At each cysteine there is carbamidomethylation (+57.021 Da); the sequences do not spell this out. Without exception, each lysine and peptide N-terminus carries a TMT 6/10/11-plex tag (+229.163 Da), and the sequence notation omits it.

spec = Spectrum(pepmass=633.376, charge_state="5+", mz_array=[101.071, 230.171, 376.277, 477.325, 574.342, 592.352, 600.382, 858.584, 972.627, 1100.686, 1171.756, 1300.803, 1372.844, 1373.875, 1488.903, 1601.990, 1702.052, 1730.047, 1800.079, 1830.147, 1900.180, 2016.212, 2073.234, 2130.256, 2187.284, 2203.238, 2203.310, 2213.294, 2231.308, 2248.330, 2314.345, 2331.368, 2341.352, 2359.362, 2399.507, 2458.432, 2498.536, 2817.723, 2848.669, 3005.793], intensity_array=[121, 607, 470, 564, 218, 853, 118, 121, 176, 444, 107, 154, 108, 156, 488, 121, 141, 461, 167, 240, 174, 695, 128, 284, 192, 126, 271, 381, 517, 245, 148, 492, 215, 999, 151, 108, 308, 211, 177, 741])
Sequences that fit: {"ITGKNQVTATKADGGTQVIDTK": 0.99}
Modifications: only the fixed ones
Formula: C126[13C]16H244N32[15N]4O43
Explained intensity: 66%
Backbone bonds with an ion: 15 of 21
Source protein: Dihydrolipoyl dehydrogenase, mitochondrial (DLD, P09622)
Organism: Homo sapiens
Neutral mass: 3161.844 Da
Fragment annotation: 101.07: imm. Q, 230.17: whole tag, 376.28: y1, 477.33: y2, 574.34: y3-H2O, 592.35: y3, 600.38: b7^2, 858.58: b4, 972.63: b5, 1100.69: b6, 1300.80: b8, 1830.15: b11, 2016.21: b13, 2073.23: b14, 2130.26: b15, 2203.31: a16, 2213.29: b16-H2O, 2231.31: b16, 2331.37: a17, 2341.35: b17-H2O, 2359.36: b17, 2458.43: b18

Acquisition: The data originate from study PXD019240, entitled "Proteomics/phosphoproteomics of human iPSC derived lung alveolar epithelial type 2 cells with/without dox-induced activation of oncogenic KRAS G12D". The biological material was derived from Homo sapiens. Sample conditions: strain: iPSC line with NKX2-1 GFP and SFTPC tdTomato reporters; material: iPSC-derived alveolar epithelial type 2 cells; genotype: doxycycline-inducible KRAS G12D in AAVS1; extract: whole proteome; tmt mix: doxycycline vs vehicle. Protease: trypsin. Instrument for these spectra: Q Exactive HF-X. Fragment peaks have been charge-reduced to 1+ wherever their charge could be determined.